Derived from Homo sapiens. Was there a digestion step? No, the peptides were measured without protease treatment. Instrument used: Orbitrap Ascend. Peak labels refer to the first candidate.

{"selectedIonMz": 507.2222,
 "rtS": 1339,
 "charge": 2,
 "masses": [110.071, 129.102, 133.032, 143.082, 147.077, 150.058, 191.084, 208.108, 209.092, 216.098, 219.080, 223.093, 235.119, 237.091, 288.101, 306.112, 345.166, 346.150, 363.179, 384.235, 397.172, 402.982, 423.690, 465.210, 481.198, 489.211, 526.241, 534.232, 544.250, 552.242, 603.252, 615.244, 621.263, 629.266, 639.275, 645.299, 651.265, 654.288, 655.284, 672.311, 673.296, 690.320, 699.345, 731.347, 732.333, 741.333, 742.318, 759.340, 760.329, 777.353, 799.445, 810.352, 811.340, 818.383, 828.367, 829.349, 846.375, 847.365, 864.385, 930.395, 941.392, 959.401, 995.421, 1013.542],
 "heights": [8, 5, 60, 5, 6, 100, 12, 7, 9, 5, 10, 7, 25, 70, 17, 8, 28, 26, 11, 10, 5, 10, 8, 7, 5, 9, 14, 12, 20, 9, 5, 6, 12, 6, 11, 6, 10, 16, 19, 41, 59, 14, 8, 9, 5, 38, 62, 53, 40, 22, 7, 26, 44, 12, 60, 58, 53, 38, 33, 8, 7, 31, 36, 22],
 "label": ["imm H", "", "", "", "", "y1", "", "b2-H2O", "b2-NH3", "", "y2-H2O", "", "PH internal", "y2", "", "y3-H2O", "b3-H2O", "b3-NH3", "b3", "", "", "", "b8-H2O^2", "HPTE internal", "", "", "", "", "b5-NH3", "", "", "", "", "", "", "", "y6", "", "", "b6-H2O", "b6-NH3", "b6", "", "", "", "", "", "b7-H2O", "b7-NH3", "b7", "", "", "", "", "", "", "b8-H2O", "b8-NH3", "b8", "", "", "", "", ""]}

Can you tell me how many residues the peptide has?
Residues: 9.

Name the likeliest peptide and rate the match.
QPHPTESSM (0.99)

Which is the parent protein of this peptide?
Friend leukemia integration 1 transcription factor (FLI1, Q01543), residues 370 to 378.

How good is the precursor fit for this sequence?
Calc. m/z 507.2215, error +1.4 ppm.